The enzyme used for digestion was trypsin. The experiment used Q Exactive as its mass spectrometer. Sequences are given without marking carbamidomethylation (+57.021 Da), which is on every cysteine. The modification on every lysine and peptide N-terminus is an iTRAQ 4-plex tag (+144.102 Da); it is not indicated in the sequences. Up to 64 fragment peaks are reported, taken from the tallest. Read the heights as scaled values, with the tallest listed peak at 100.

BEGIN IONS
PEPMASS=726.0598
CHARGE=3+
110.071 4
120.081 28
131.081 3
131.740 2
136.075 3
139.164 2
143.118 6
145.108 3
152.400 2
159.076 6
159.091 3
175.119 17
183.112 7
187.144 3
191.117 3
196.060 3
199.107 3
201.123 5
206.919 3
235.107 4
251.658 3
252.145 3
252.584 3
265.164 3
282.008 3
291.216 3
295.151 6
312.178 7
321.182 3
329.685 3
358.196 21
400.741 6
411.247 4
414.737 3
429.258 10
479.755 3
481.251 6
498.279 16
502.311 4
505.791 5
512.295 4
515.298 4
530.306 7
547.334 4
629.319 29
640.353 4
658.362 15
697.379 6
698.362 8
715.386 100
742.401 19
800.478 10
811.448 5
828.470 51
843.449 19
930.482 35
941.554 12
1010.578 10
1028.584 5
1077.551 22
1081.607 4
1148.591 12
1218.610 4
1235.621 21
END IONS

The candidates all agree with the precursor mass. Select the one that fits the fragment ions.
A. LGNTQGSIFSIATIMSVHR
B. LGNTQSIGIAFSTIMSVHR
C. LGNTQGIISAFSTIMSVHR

Best fit: C
Number of matched b and y ions: 11 for A, 14 for B and 18 for C.

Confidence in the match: high, 99%
Assignments: 110.071: H immonium; 120.081: F immonium; 131.081: internal SA-CO; 145.108: tag ion; 159.076: internal SA; 175.119: y1; 183.112: internal IS-H2O; 201.123: internal IS; 235.107: internal FS; 295.151: y2-NH3; 312.178: y2; 411.247: y3; 429.258: b3; 481.251: y4-NH3; 498.279: y4; 502.311: a4; 512.295: b4-H2O; 530.306: b4; 629.319: y5; 640.353: b5-H2O; 658.362: b5; 697.379: b6-H2O; 698.362: b6-NH3; 715.386: b6; 742.401: y6; 800.478: a7; 811.448: b7-NH3; 828.470: b7; 843.449: y7; 930.482: y8; 941.554: b8; 1010.578: b9-H2O; 1028.584: b9; 1077.551: y9; 1081.607: b10-H2O; 1148.591: y10; 1235.621: y11